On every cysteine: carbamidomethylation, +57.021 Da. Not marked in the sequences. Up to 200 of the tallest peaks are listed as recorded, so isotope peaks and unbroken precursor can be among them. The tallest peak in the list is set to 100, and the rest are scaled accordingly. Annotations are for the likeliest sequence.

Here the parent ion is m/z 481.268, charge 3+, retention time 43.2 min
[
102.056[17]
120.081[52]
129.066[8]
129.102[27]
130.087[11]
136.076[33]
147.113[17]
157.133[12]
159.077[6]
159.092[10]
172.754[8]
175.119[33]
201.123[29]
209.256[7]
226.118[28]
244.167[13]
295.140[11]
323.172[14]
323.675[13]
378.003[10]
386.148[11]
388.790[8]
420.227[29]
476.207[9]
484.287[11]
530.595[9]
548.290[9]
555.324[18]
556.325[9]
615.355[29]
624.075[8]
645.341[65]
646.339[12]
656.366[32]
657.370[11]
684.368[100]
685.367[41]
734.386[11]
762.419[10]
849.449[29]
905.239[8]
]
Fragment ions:
| m/z | ion |
|---|---|
| 102.06 | imm. E |
| 129.10 | y_1-H2O |
| 130.09 | y_1-NH3 |
| 147.11 | y_1 |
| 323.17 | y_5²⁺ |
| 386.15 | int PQC |
| 420.23 | y_3 |
| 484.29 | b_4 |
| 548.29 | y_4 |
| 555.32 | b_5 |
| 556.33 | b_5 iso1 |
| 645.34 | y_5 |
| 646.34 | y_5 iso1 |
| 684.37 | b_6 |
| 685.37 | b_6 iso1 |
Call: DRVLAELPQCLK (prob. 0.99)
PTMs: only the fixed ones | Calculated mass: 1440.7759 Da | Bond coverage: 7 of 11 | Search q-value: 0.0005 | Order taken from the database: D1-L4, C10-L11

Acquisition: The study's record names Homo sapiens and Mus musculus. Recorded for this sample: strain: AsPC-1 (pancreatic cancer cell line); material: exosomes from cell culture supernatant; extract: sequential ultracentrifugation, tryptic digest. The protease here was trypsin. The spectra were recorded with HCD fragmentation.